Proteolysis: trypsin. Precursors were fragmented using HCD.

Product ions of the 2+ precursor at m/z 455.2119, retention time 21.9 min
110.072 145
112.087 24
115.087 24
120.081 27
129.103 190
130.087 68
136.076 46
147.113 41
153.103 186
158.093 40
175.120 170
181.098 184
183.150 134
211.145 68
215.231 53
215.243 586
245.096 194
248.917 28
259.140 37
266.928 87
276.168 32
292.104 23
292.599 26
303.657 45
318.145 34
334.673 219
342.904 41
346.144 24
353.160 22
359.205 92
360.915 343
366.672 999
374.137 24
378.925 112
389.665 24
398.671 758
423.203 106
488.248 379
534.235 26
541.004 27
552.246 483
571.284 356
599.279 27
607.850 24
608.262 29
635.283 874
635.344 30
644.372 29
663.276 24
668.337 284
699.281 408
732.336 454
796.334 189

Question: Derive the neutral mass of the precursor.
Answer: Mass (neutral) 908.409 Da, computed as (m/z − 1.00728) × 2.

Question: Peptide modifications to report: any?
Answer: Yes. Present: oxidation on M3 and oxidation on M5.

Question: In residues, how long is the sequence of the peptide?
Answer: 7 residues in total.

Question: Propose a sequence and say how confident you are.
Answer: IPM[Oxidation]EM[Oxidation]TR
Confidence: 0.99

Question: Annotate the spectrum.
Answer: {"112.087": "immonium R-NH3", "158.093": "y1-NH3", "175.120": "y1", "183.150": "a2", "211.145": "b2", "259.140": "y2-NH3", "276.168": "y2", "359.205": "y3-CH4SO", "366.672": "y6-CH4SO++", "374.137": "int(PM[Oxidation]E)", "389.665": "y6-H2O++", "398.671": "y6++", "423.203": "y3", "488.248": "y4-CH4SO", "534.235": "y4-H2O", "552.246": "y4", "635.283": "y5-CH4SO", "699.281": "y5", "732.336": "y6-CH4SO", "796.334": "y6"}